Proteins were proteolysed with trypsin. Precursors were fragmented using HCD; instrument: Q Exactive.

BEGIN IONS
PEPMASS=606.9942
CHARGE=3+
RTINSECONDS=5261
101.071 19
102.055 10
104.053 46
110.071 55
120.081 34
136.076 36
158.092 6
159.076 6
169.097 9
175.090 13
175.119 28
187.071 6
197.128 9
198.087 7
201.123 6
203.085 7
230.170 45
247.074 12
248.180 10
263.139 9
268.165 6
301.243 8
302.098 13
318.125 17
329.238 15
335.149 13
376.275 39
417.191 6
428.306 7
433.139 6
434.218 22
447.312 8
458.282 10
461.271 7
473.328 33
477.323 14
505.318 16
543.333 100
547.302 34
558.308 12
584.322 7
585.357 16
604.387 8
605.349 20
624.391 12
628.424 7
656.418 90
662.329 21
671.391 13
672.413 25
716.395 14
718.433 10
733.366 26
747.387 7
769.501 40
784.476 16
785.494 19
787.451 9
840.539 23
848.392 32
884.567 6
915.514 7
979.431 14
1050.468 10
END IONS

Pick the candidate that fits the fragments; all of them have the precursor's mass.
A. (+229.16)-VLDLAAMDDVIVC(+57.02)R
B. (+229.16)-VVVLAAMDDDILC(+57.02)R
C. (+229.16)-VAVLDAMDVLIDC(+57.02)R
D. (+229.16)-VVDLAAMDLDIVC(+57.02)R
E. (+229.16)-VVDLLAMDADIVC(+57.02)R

E - (+229.16)-VVDLLAMDADIVC(+57.02)R.

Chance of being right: 99%
Fragment ions: 543.333 b(3), 656.418 b(4), 104.053 imm M, 230.170 intact tag, 769.501 b(5), 547.302 y(4), 848.392 y(7), 175.119 y(1), 733.366 y(6), 840.539 b(6), 434.218 y(3), 662.329 y(5), 318.125 y(2)-NH3, 329.238 b(1), 979.431 y(8), 175.090 int. AM-CO, 335.149 y(2), 302.098 int. DAD, 247.074 int. MD, 1050.468 y(9), 301.243 a(1), 203.085 int. AM, 628.424 a(4), 428.306 b(2), 187.071 int. DA, 433.139 int. MDAD, 159.076 int. DA-CO, 158.092 y(1)-NH3, 417.191 y(3)-NH3